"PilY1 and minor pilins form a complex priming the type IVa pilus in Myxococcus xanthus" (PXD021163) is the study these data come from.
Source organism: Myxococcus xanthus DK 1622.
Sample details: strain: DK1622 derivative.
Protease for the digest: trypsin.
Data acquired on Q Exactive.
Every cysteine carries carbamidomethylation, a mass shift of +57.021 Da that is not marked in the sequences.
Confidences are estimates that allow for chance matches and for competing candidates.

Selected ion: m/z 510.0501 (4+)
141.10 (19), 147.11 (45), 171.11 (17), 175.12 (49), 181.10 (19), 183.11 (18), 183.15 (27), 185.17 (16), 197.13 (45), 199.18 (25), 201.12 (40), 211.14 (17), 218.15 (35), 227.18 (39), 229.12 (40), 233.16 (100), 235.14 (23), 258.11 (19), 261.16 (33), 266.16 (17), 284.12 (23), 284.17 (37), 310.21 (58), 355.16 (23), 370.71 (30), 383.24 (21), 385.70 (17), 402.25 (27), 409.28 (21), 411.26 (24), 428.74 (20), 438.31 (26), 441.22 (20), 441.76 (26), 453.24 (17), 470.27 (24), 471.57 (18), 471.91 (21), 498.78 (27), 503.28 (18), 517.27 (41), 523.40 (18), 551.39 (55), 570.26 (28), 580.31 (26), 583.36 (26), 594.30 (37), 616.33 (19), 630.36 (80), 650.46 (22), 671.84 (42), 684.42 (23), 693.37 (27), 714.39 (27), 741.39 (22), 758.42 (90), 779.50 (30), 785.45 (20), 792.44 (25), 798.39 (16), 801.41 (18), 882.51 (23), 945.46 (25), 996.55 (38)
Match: KLPVIVEVYGGPTTTVVHK
Match probability: 99%
Precursor error: +2.1 ppm
Backbone bonds with an ion: 13 of 18
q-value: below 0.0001
Protein match: Peptidase, S9B (Dipeptidyl peptidase IV) subfamily (MXAN_6038, Q1CZK0)
Residues: 510-528
Protein's organism: Myxococcus xanthus
Precursor neutral mass: 2036.171 Da
Residues whose order the peaks leave open: K1-V4, T15-V16
What each peak is: 310.21 = int(LPV), 551.39 = b5, 147.11 = y1, 996.55 = y10, 284.17 = y2, 779.50 = b7, 498.78 = y10++, 441.76 = y8++, 583.36 = y5, 580.31 = y11++, 438.31 = b4, 470.27 = y9++, 882.51 = y8, 650.46 = b6, 409.28 = int(PVIV), 383.24 = y3, 785.45 = y7, 523.40 = a5, 266.16 = y2-H2O, 211.14 = b4-NH3++
Looks chimeric with: FLQLDLNR, charge 2, m/z 509.79; its peaks: 175.12 = y1, 261.16 = b2, 402.25 = y3, 517.27 = y4, 630.36 = y5, 758.42 = y6